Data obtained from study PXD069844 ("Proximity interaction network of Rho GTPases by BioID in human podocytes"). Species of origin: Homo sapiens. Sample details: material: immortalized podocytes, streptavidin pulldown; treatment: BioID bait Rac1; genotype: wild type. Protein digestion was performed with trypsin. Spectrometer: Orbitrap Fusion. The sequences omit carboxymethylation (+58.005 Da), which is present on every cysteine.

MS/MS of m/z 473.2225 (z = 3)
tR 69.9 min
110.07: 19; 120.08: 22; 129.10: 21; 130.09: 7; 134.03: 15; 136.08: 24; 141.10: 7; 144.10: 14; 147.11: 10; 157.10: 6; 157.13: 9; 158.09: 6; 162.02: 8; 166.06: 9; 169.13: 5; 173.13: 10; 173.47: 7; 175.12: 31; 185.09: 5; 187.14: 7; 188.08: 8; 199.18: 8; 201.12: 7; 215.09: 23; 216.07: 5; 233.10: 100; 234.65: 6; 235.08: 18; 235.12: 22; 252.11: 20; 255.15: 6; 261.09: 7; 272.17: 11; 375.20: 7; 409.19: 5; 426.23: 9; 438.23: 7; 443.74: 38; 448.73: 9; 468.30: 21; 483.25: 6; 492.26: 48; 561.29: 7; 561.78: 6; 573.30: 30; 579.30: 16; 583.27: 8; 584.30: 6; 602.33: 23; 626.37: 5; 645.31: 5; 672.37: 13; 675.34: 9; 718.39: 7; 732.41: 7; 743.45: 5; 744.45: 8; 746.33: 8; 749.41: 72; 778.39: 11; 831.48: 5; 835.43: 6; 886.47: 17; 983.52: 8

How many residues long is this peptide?
12 residues long.

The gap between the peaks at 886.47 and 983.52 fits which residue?
A difference of 97.05 is observed; it matches proline (P), residue mass 97.05.

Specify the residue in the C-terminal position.
It is arginine (R).

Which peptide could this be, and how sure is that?
CVSSPHFQVAER
Chance of being right: 99%

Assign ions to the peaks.
y1 at 175.12; y3 at 375.20; y5 at 602.33; y6 at 749.41; y7 at 886.47; y7++ at 443.74; y8 at 983.52; y8++ at 492.26; y10++ at 579.30; b2 at 261.09; y1-NH3 at 158.09; y8-H2O++ at 483.25; a1 at 134.03; a2 at 233.10; int. SP-CO at 157.10; int. SP at 185.09; int. PH at 235.12; int. SSPH at 409.19; immonium H at 110.07; immonium F at 120.08

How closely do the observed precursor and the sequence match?
Referenced to the computed m/z of 473.2225, the error is +0.1 ppm.

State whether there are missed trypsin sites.
Missed sites: 0.